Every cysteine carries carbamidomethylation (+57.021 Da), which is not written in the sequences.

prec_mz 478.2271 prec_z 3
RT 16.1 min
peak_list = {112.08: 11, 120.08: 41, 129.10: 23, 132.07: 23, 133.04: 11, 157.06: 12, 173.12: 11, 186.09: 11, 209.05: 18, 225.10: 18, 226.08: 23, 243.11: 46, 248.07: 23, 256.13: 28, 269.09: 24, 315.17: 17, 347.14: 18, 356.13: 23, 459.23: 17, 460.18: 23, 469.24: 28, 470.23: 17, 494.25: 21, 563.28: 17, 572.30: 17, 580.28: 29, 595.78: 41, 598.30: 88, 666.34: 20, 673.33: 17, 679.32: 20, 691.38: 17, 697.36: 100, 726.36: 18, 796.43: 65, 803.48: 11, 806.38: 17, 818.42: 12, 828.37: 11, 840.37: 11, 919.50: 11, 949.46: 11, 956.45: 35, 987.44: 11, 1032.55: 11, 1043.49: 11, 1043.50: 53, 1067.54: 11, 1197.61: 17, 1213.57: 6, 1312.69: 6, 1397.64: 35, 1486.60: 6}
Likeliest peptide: NQFSCVVEHQGK [0.99]
Chemical formula: C60H93N19O20S
Theoretical neutral mass: 1431.6565 Da
Precursor mass error: +2.1 ppm
Share of listed intensity explained: 55%
Organism: Cyprinus carpio
Measured neutral mass: 1431.659 Da
Order taken from the database: N1-Q2, H9-K12
Assigned peaks: 120.08 is imm. F | 133.04 is imm. C(cam) | 186.09 is internal QG | 226.08 is b2-NH3 | 243.11 is b2 | 248.07 is internal SC | 315.17 is y3-NH3 | 347.14 is internal SCV | 460.18 is b4-NH3 | 469.24 is y4 | 470.23 is y8-NH3^2 | 580.28 is y5-H2O | 595.78 is y10^2 | 598.30 is y5 | 697.36 is y6 | 796.43 is y7 | 956.45 is y8 | 1043.50 is y9

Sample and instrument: Material from Cyprinus carpio was analysed. The sample: material: skin mucus; treatment: Ichthyophthirius multifiliis exposure by cohabitation; time: 9 days post-exposure; group: exposed 9 days. The protease here was trypsin. The instrument in this experiment was TripleTOF 5600.